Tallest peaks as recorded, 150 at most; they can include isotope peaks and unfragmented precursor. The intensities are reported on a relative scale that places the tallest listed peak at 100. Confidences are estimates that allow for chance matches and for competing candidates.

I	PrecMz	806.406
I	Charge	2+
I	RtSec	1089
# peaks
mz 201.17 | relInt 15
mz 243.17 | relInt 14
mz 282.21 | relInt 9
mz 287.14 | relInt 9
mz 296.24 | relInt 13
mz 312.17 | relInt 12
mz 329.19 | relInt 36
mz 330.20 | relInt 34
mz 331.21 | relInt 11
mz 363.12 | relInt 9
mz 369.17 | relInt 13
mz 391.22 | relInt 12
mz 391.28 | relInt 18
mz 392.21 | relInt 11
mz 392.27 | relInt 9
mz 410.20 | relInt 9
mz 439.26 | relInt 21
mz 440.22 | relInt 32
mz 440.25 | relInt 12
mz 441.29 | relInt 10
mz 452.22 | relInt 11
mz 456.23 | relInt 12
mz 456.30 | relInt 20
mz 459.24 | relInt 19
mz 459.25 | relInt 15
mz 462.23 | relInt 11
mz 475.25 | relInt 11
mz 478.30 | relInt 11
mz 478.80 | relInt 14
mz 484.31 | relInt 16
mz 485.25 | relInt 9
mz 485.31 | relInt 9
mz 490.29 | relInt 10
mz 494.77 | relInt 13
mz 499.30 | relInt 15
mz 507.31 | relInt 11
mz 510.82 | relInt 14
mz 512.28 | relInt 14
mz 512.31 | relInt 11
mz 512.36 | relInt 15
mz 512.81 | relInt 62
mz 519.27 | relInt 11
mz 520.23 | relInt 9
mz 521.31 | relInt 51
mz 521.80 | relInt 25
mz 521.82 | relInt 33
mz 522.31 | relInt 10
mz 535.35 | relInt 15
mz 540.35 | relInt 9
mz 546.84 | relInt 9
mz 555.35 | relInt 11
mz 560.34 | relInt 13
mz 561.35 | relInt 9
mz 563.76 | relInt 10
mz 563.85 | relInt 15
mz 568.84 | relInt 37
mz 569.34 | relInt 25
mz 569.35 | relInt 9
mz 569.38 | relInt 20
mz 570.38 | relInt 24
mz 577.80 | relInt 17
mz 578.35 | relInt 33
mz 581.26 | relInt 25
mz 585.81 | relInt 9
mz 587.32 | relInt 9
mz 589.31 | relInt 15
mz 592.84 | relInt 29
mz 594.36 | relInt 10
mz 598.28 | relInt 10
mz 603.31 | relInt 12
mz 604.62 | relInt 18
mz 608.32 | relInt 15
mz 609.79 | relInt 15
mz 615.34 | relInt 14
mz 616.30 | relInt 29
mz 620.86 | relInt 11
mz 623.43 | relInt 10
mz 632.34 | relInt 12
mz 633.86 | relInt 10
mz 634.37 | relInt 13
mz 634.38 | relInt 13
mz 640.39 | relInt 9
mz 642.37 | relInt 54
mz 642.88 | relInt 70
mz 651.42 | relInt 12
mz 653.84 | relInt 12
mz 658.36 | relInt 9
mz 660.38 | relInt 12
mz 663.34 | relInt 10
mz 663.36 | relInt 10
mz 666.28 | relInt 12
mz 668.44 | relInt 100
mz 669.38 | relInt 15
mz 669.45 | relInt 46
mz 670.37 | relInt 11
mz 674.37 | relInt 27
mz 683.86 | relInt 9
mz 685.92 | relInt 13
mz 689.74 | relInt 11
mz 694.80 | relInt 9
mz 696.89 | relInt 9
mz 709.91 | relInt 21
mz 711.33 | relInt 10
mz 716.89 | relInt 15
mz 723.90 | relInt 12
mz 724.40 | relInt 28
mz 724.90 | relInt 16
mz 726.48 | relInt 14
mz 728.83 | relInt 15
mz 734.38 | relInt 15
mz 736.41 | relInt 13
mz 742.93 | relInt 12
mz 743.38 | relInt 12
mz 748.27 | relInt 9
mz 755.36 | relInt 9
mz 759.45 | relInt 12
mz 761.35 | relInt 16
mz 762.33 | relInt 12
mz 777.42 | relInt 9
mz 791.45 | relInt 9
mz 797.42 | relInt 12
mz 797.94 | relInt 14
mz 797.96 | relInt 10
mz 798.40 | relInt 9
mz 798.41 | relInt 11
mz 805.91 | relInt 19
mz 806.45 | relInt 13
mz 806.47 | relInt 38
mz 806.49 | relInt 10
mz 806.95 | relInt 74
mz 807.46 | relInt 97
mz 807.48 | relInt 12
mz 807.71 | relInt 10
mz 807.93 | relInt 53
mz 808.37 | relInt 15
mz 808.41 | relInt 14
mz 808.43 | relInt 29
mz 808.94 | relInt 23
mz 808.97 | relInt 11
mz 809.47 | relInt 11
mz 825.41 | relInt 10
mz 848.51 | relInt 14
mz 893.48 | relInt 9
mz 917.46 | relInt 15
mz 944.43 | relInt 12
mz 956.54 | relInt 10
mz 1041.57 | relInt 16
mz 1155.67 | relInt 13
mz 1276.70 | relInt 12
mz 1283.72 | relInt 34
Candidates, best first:
1. KAQQLVGDNSIEYF (99%)
Elemental formula: C72H110N18O24
Monoisotopic mass: 1610.7940 Da
Intensity explained: 17%
Specificity: one end was not made by the enzyme
Stretches of unproven order: K1-Q4, G7-N9, I11-E12, Y13-F14
Annotated peaks:
ion	m/z
y2	329.19
b4-NH3	439.26
y3-H2O	440.22
b4	456.30
b10^2	521.31
b5	569.34
b12^2	642.37
b6-NH3	651.42
y5	658.36
b6	668.44
b6 isotope	669.38
y6-NH3	755.36
precursor-H2O^2	797.42
y8	944.43
b10	1041.57
b12	1283.72

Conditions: The sample is from Saccharomyces cerevisiae. Sample conditions: strain: BY4741; material: isolated vacuoles; genotype: wild type; time: stationary phase. For digestion, trypsin was used. Low-resolution MS/MS; allow 0.5 m/z on fragment masses.